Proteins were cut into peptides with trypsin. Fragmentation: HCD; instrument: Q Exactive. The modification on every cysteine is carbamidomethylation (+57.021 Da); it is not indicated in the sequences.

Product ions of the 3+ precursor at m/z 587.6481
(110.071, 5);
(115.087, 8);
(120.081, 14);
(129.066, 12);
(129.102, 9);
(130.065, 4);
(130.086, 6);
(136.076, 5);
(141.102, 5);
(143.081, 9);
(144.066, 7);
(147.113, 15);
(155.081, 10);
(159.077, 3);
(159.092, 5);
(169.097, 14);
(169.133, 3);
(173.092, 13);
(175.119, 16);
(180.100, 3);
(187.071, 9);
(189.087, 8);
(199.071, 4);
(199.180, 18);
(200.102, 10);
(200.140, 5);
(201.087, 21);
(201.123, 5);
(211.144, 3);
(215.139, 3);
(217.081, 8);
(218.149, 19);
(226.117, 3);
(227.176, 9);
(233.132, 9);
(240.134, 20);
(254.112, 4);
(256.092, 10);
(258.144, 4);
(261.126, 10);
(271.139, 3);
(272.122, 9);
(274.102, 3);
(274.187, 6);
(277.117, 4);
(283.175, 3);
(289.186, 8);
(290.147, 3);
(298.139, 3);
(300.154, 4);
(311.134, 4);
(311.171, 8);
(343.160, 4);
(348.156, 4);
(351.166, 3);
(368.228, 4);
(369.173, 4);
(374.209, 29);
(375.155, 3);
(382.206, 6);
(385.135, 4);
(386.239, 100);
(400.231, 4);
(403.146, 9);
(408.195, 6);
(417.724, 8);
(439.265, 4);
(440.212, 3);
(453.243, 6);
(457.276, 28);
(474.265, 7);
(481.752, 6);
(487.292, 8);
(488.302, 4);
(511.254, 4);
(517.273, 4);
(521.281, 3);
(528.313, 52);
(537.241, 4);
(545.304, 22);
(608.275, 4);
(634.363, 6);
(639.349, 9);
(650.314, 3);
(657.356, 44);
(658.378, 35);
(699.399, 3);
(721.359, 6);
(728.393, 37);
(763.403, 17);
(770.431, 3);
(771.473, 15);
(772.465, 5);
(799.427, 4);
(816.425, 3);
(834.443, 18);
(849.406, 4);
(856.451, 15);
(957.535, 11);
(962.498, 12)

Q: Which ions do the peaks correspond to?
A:
147.113 → y1
218.149 → y2
289.186 → y3
386.239 → y4
457.276 → y5
528.313 → y6
657.356 → y7
728.393 → y8
799.427 → y9
856.451 → y10
227.176 → b2
374.209 → b3
487.292 → b4
634.363 → b5
763.403 → b6
834.443 → b7
962.498 → b9
129.102 → y1-H2O
130.086 → y1-NH3
200.140 → y2-H2O
201.123 → y2-NH3
368.228 → y4-H2O
639.349 → y7-H2O
816.425 → b7-H2O
199.180 → a2
115.087 → internal AA-CO
129.066 → internal AG
141.102 → internal AP-CO
143.081 → internal AA
169.097 → internal AP
173.092 → internal EA-CO
200.102 → internal AAG
201.087 → internal EA
233.132 → internal IM(+15.99)-CO
240.134 → internal AAP
254.112 → internal EAA-H2O
261.126 → internal IM(+15.99)
271.139 → internal AAGA
272.122 → internal EAA
277.117 → internal FE
311.171 → internal AAPA
343.160 → internal AAEA
348.156 → internal FEA
408.195 → internal M(+15.99)IF
521.281 → internal IM(+15.99)IF
537.241 → internal M(+15.99)IFE
120.081 → F immonium

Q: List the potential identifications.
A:
1. LIM(+15.99)IFEAAGAAEAAPAAK - 0.99

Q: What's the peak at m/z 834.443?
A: Peak m/z 834.443 -> b7: the first 7 residues (LIMIFEA), charge 1+.

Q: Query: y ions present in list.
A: y1, y2, y3, y4, y5, y6, y7, y8, y9 and y10.

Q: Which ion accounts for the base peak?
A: The peak at m/z 386.239 belongs to y4, i.e. the last 4 residues (PAAK), charge 1+.